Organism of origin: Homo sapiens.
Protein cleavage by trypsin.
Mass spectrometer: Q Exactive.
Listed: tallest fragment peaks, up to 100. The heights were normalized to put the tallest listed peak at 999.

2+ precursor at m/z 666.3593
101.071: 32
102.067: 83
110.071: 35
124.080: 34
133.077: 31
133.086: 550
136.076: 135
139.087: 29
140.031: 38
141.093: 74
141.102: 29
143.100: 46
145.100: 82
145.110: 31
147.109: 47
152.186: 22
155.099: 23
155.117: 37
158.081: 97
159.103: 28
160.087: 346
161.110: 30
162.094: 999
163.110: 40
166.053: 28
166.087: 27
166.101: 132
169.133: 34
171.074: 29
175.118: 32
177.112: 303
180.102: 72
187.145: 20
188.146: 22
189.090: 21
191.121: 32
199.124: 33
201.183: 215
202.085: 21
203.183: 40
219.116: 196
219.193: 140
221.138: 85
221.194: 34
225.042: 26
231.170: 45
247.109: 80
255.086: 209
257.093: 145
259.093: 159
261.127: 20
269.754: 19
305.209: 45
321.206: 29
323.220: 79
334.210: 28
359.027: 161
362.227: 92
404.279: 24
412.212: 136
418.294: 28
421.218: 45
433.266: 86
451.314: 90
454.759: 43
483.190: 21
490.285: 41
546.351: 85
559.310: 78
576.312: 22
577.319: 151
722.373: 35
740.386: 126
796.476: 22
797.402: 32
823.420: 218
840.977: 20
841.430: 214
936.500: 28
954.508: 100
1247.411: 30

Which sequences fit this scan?
[+304.2054]-GAGSYTIM[+15.9949]VL
Posterior probability: 0.99
Next best: none close

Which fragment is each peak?
mz,ion
823.420,b6-H2O
841.430,b6
577.319,b4
136.076,imm. Y
740.386,b5
954.508,b7
362.227,b1
433.266,b2
559.310,b4-H2O
231.170,y2
305.209,intact tag
490.285,b3
722.373,b5-H2O
936.500,b7-H2O